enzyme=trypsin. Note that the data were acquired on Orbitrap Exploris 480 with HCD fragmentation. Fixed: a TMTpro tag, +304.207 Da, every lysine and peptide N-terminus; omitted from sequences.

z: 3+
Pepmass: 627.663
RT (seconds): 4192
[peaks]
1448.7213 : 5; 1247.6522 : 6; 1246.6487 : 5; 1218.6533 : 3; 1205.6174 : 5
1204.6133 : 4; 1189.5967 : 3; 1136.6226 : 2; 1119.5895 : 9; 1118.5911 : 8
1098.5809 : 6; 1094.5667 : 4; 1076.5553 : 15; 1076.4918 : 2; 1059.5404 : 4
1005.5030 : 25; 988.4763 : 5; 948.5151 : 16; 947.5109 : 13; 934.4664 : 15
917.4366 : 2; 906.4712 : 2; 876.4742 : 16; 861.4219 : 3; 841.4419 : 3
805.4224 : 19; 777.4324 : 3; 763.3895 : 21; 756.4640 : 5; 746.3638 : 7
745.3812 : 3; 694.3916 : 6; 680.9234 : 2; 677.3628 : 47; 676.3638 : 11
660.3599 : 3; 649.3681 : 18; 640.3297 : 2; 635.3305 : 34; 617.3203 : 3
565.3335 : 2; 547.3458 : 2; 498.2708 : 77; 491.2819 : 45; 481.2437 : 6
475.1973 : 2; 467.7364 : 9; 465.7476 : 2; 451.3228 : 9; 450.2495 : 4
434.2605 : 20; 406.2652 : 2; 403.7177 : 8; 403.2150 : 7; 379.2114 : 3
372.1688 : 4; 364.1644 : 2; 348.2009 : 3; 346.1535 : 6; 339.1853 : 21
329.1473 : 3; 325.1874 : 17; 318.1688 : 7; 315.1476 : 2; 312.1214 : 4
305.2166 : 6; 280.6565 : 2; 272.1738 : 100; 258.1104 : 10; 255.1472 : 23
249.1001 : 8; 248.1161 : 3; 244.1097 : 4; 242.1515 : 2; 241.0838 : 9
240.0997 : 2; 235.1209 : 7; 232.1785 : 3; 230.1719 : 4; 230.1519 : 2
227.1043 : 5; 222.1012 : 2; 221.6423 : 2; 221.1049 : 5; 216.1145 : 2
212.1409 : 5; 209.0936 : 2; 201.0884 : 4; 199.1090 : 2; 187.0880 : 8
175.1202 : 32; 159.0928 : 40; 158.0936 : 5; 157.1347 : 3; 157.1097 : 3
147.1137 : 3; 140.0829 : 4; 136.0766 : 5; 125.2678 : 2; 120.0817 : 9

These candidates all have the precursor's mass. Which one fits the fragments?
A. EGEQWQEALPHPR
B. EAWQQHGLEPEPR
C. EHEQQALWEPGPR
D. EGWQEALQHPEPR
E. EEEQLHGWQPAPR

Result: D, EGWQEALQHPEPR. Matched fragment ions of the b and y series: 6 for A, 6 for B, 3 for C, 18 for D and 3 for E.

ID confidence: confident
Interpreted peaks: 157.1097 = y1-H2O, 158.0936 = y1-NH3, 159.0928 = immonium W, 175.1202 = y1, 199.1090 = int. PE-CO, 201.0884 = int. EA, 209.0936 = int. PE-H2O, 216.1145 = int. GW-CO, 227.1043 = int. PE, 235.1209 = int. HP, 240.0997 = int. QE-H2O, 242.1515 = int. LQ, 244.1097 = int. GW, 255.1472 = y2-NH3, 258.1104 = int. QE, 272.1738 = y2, 305.2166 = whole tag, 315.1476 = int. WQ, 318.1688 = y5++, 329.1473 = int. QEA, 346.1535 = int. HPE-H2O, 364.1644 = int. HPE, 372.1688 = int. GWQ, 379.2114 = int. LQH, 406.2652 = a1, 434.2605 = b1, 450.2495 = int. ALQH, 465.7476 = y8-NH3++, 481.2437 = y4-NH3, 491.2819 = b2, 498.2708 = y4, 617.3203 = y5-H2O, 635.3305 = y5, 649.3681 = a3, 677.3628 = b3, 745.3812 = y6-H2O, 746.3638 = y6-NH3, 763.3895 = y6, 777.4324 = a4, 805.4224 = b4, 876.4742 = y7, 906.4712 = a5, 917.4366 = b5-NH3, 934.4664 = b5, 947.5109 = y8, 988.4763 = b6-NH3, 1005.5030 = b6, 1076.5553 = y9, 1118.5911 = b7, 1119.5895 = b7 isotope, 1204.6133 = y10, 1205.6174 = y10 isotope, 1218.6533 = a8, 1246.6487 = b8, 1247.6522 = b8 isotope